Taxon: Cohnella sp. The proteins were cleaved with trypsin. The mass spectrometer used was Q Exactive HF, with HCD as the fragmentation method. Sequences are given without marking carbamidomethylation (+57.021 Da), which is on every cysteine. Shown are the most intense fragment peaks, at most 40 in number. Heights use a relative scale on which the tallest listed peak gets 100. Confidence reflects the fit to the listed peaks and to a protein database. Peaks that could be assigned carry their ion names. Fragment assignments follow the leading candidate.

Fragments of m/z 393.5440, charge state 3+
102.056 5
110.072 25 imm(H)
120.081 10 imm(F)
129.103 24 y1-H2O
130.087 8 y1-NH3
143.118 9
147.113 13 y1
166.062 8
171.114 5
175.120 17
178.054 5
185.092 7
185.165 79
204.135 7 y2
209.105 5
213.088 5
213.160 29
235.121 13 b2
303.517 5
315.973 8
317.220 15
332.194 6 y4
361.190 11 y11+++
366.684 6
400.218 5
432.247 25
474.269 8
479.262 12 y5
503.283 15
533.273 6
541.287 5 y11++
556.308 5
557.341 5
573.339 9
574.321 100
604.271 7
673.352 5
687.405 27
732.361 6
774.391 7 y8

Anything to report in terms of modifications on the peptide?
No, none.

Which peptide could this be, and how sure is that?
PHAVTGHFGAGK, probability 99%